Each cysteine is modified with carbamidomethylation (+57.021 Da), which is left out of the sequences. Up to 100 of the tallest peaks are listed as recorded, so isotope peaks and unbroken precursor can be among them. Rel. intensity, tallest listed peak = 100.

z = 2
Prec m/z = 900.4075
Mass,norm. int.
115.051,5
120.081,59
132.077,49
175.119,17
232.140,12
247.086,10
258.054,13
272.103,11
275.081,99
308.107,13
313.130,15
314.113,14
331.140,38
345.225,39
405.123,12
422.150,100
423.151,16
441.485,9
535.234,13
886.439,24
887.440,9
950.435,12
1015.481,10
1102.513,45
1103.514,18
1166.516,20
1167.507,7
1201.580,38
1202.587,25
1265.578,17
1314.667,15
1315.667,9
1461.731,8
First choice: NCFIVSEGANTM(+15.99)DIGR
Est. probability: 0.99
Modified residues: oxidation on M12 | Calculated mass: 1798.7978 Da | Intensity explained: 81% | Bonds covered: 8 of 15 | Protein: 2-hydroxyacyl-CoA lyase 1 (Hacl1, Q8CHM7) | Location: 394-409 | Observed mass: 1798.800 Da | Order not fixed by the main ion series: N1-C2, S6-E7, G8-D13
Ion assignments:
422.15 b3
275.08 b2
120.08 F immonium
1102.51 y11-64
345.23 y3
1201.58 y12-64
1202.59 y12-64 iso1
886.44 y9-64
1166.52 y11
1103.51 y11-64 iso1
175.12 y1
1265.58 y12
423.15 b3 iso1
1314.67 y13-64
535.23 b4
258.05 b2-17
308.11 int. CF
232.14 y2
405.12 b3-17
950.44 y9
1015.48 y10-64
247.09 a2
887.44 y9-64 iso1
1315.67 y13-64 iso1
1461.73 y14-64

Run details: The material is from Rattus norvegicus. Scent marks, urine or clitoral gland extracts diluted in 25 mM ammonium bicarbonate, in-solution trypsin digestion; nanoLC C18 (50 cm) 3-40% acetonitrile gradient, Q Exactive or Q Exactive HF, DDA top-10 HCD, label-free quantification. The sample: method: nanoLC-MS/MS, data-dependent acquisition, label-free. Protease used: trypsin.